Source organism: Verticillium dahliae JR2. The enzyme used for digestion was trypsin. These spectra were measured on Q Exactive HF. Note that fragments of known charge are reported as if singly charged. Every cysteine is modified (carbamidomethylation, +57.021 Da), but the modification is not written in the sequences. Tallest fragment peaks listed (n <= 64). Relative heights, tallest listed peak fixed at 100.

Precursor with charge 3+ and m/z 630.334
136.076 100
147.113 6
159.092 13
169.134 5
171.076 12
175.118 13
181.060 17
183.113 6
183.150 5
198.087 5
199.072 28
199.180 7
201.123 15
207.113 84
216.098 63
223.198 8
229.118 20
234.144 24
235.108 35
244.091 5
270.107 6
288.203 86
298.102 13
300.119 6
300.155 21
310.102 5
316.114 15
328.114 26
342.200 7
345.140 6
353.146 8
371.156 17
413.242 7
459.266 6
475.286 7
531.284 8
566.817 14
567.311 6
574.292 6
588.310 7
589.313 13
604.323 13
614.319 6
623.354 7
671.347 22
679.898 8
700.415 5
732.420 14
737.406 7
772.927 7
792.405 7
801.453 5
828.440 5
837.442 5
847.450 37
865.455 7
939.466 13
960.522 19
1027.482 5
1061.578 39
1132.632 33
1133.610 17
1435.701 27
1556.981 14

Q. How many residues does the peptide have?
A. It has 18 residues.

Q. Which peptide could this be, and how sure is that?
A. TNEADLLATIDKEGALSK (0.99)

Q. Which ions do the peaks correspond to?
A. 147.113 (y1); 234.144 (y2); 475.286 (y5); 604.323 (y6); 732.420 (y7); 847.450 (y8); 960.522 (y9); 1061.578 (y10); 1132.632 (y11); 566.817 (y11²⁺); 623.354 (y12²⁺); 679.898 (y13²⁺); 737.406 (y14²⁺); 772.927 (y15²⁺); 837.442 (y16²⁺); 216.098 (b2); 345.140 (b3); 828.440 (b16²⁺); 201.123 (y4-NH3²⁺); 198.087 (b2-H2O); 199.072 (b2-NH3); 328.114 (b3-NH3); 298.102 (internal-EAD-H2O); 300.155 (internal-ADL); 316.114 (internal-EAD); 342.200 (internal-DLL); 413.242 (internal-ADLL)